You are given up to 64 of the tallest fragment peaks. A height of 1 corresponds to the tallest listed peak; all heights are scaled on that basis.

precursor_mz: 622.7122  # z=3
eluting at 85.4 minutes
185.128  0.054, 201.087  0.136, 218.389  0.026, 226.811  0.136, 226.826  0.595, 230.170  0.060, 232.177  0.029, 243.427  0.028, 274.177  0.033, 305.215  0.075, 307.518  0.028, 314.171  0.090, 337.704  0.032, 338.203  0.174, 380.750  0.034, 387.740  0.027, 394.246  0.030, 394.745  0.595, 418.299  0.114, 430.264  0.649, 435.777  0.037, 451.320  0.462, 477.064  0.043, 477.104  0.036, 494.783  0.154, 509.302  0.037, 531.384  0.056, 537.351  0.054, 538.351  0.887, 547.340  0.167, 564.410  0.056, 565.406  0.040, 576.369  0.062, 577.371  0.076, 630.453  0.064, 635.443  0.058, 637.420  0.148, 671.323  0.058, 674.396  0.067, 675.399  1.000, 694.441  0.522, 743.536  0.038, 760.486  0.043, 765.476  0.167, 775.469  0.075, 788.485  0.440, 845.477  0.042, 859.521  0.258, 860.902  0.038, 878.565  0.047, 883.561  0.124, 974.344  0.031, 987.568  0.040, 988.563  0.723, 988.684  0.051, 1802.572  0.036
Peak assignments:
451.320 → y1 +K(+304.21)
538.351 → y2 +S
637.420 → y3 +V
694.441 → y4 +G
765.476 → y5 +A
878.565 → y6 +L
418.299 → b1 +(+304.21)-L
547.340 → b2 +E
675.399 → b3 +Q
788.485 → b4 +I
859.521 → b5 +A
988.563 → b6 +E
760.486 → a4
185.128 → int(IA)
201.087 → int(AE)
314.171 → int(IAE)
305.215 → tag ion
Ranking:
* (+304.21)-LEQIAELAGVSK(+304.21) (confidence 0.99)
Formula: C71[13C]14H146N16[15N]4O25; Calculated monoisotopic mass: 1865.1119 Da; Mass error: +1.5 ppm; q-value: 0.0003

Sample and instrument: The proteins underwent trypsin digestion. What were the spectra measured on? Orbitrap Fusion Lumos.